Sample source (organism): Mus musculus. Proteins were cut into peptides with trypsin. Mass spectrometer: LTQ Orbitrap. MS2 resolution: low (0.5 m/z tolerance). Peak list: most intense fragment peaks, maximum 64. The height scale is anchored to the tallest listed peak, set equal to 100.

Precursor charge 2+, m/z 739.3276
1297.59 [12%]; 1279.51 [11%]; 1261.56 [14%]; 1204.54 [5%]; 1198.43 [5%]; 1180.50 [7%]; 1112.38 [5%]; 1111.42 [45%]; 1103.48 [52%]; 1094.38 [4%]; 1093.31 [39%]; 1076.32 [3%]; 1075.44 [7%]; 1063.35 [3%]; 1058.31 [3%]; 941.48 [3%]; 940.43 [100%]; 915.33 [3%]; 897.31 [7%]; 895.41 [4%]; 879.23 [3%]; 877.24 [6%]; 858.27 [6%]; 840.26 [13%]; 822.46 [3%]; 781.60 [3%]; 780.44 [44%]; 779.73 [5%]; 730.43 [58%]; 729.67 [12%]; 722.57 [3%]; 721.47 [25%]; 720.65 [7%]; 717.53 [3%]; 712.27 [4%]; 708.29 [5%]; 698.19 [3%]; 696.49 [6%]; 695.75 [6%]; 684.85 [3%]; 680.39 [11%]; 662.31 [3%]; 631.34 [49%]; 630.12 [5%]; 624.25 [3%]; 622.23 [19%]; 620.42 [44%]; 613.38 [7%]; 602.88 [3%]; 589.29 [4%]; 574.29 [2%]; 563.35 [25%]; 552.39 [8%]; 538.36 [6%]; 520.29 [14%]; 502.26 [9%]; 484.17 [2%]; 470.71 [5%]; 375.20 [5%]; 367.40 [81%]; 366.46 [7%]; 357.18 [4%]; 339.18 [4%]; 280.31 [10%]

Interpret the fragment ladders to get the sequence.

The 2+ precursor at m/z 739.3276 corresponds to a neutral mass of 1476.641 Da.

y fragments, read from the C-terminus, starting with one water and one proton (19.018):
y2 280.31: +261.29 = a gap that may be C(+57.02) + T, or F + N, or M(+15.99) + N (this step gives no order)
y3 367.40: +87.09 = S
y5 563.35: +195.95 = a gap that may be P + V (this step gives no order)
y6 620.42: +57.07 = G
y7 780.44: +160.02 = C(+57.02)
y8 940.43: +159.99 = C(+57.02)
y9 1103.48: +163.05 = Y
y10 1204.54: +101.06 = T
y11 1261.56: +57.02 = G
From the last y ion to the whole peptide (MH+): 216.09 = a gap that may be D + T, or E + S (this step gives no order)

b ladder as read from the N-terminus, with a proton (1.007) as the base:
b? 375.20: +374.19 = an unread stretch
b? 538.36: +163.16 = Y
b? 698.19: +159.83 = C(+57.02)
b? 858.27: +160.08 = C(+57.02)
b? 915.33: +57.06 = G
b? 1111.42: +196.09 = a gap that may be P + V (this step gives no order)
b? 1198.43: +87.01 = S
b? 1297.59: +99.16 = V
Whole peptide (MH+, less water) minus the last b ion: 162.05 = an unread stretch

From these steps alone: (216.09 Da)GTYC[Carbamidomethyl]C[Carbamidomethyl]G(196.09 Da)SV(162.05 Da).

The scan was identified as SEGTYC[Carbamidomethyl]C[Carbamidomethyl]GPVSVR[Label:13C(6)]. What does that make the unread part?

216.09 Da is SE, whose residues add up to 216.075.
196.09 Da is PV, whose residues add up to 196.121.
162.05 Da is R[Label:13C(6)], whose residues add up to 162.121.
Its calculated mass is 1476.643 Da, and the precursor gives 1476.641.

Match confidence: 99%
Assignments: y8+ 940.43, y3+ 367.40, precursor-H2O++ 730.43, y9+ 1103.48, y11++ 631.34, b10+ 1111.42, y6+ 620.42, y7+ 780.44, y5+ 563.35, y11-H2O++ 622.23, b5-H2O+ 520.29, y11+ 1261.56, b7-H2O+ 840.26, b12+ 1297.59, b12-H2O+ 1279.51, b6-H2O+ 680.39, y2+ 280.31, y9++ 552.39, b11-H2O+ 1180.50, b8-H2O+ 897.31, b7+ 858.27, b5+ 538.36, b4+ 375.20, y10+ 1204.54, b11+ 1198.43, y8++ 470.71, b10+ iso1 1112.38, b4-H2O+ 357.18, y8+ iso1 941.48, y10++ 602.88, y7+ iso1 781.60, b8+ 915.33, b6+ 698.19